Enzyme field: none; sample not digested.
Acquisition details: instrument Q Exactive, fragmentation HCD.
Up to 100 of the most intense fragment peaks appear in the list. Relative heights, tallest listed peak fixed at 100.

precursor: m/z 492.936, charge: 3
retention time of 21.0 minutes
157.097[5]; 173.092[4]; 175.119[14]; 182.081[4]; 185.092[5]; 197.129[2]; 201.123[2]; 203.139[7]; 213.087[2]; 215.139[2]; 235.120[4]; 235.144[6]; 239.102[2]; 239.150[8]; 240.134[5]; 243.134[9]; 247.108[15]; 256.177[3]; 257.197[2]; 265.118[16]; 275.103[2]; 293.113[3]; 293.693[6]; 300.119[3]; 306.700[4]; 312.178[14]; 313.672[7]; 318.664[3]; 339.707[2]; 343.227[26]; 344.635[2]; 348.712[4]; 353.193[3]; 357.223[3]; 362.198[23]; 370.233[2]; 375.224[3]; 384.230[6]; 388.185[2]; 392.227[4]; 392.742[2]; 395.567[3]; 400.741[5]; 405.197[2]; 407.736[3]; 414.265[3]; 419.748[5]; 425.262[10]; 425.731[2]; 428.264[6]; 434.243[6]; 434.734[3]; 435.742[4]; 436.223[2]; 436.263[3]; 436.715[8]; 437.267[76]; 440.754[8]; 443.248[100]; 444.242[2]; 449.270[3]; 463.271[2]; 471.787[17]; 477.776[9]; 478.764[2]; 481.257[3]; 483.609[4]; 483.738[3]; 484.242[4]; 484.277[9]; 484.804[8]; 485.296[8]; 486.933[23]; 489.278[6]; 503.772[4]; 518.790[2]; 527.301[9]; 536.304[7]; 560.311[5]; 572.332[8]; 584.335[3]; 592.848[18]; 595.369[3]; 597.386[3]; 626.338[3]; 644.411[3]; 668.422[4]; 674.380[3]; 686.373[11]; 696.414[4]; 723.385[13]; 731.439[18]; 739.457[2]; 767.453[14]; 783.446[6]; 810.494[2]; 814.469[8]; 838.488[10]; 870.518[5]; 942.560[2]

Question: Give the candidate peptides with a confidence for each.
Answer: EYLEKKNFIHR (very high)

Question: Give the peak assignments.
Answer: 175.119 y1, 312.178 y2, 425.262 y3, 572.332 y4, 686.373 y5, 814.469 y6, 407.736 y6²⁺, 942.560 y7, 471.787 y7²⁺, 536.304 y8²⁺, 592.848 y9²⁺, 395.567 y9³⁺, 674.380 y10²⁺, 293.113 b2, 463.271 y7-NH3²⁺, 527.301 y8-H2O²⁺, 584.335 y9-NH3²⁺, 275.103 b2-H2O, 388.185 b3-H2O, 265.118 a2, 486.933 p-H2O³⁺